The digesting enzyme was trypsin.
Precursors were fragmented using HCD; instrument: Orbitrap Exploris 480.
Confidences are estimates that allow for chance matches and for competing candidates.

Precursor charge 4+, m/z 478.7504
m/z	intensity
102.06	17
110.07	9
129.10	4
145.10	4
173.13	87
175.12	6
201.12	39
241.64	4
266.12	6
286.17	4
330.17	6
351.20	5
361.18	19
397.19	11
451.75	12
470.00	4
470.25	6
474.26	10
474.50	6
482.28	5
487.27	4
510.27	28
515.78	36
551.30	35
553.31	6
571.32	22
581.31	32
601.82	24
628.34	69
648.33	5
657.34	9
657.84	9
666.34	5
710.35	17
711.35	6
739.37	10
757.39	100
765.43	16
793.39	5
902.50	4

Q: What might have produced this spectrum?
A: (-17.03)-QRELAETAGAHYKEVAR
Assignment confidence: high

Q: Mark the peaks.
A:
y9²⁺ 515.78
y10²⁺ 551.30
b5 581.31
b4 510.27
y11²⁺ 601.82
b6 710.35
imm E 102.06
y6 765.43
y7²⁺ 451.75
b3 397.19
y12-H2O²⁺ M+1 657.84
y12-H2O²⁺ 657.34
imm H 110.07
a5 553.31
y1 175.12
b13-NH3²⁺ 711.35
y12²⁺ 666.34
b7-H2O 793.39
a4 482.28
y8²⁺ 487.27
y7 902.50
Probably mixed in: SLEGPLGER [z=2] - b2 201.12, b3 330.17, y3 361.18, y5 571.32, y6 628.34, y7 757.39